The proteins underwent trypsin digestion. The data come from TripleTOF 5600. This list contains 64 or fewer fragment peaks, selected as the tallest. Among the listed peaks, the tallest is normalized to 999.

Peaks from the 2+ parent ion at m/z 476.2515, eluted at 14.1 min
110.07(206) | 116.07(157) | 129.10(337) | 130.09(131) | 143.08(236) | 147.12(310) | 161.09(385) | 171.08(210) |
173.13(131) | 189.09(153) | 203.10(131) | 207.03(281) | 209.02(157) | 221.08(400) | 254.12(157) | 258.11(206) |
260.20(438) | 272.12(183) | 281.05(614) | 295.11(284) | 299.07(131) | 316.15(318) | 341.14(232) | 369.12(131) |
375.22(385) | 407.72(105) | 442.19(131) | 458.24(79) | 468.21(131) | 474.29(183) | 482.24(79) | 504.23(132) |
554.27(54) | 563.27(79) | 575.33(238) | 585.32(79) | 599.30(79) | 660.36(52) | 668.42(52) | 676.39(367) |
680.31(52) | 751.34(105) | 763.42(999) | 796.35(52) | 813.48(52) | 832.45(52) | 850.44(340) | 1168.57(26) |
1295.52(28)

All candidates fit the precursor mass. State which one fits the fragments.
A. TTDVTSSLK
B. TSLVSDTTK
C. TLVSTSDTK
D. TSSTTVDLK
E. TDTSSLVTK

Choice D, TSSTTVDLK. Matched b and y ion counts: 4 for A, 4 for B, 2 for C, 9 for D and 2 for E.

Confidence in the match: near certain
Peak identities: 147.12 y1, 260.20 y2, 375.22 y3, 474.29 y4, 575.33 y5, 676.39 y6, 763.42 y7, 850.44 y8, 189.09 b2, 129.10 y1-H2O, 130.09 y1-NH3, 832.45 y8-H2O, 171.08 b2-H2O, 258.11 b3-H2O, 161.09 a2, 203.10 internal-TT, 316.15 internal-TVD